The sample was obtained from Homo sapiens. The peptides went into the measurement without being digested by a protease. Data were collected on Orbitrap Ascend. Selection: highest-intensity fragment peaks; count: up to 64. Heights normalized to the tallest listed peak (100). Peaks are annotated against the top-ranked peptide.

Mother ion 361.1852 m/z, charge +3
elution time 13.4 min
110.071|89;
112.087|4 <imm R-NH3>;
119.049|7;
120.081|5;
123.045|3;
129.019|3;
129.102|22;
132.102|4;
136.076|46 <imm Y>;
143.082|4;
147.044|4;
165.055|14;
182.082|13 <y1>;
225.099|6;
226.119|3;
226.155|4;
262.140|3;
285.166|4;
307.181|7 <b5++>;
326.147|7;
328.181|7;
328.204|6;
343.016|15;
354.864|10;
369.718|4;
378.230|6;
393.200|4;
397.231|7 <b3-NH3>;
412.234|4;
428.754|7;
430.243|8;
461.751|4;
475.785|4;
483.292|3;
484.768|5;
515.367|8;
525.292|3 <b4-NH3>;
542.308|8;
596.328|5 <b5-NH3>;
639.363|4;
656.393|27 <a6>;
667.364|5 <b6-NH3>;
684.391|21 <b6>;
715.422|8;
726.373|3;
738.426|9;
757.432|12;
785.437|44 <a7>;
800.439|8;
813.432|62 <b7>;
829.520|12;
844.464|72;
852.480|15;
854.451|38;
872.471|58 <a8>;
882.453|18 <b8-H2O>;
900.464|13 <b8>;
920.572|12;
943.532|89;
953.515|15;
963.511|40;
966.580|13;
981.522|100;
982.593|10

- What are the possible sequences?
  1) RTRQAAESY 0.99

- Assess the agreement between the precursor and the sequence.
  m/z calculated: 361.1843. Resulting error: +2.4 ppm.

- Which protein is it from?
  SH3 domain and tetratricopeptide repeat-containing protein 1 (SH3TC1, Q8TE82), residues 878 to 886.

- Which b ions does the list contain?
  b5, b6, b7 and b8.

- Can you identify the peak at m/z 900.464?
  Assignment for m/z 900.464: b8, i.e. the first 8 residues (RTRQAAES), charge 1+.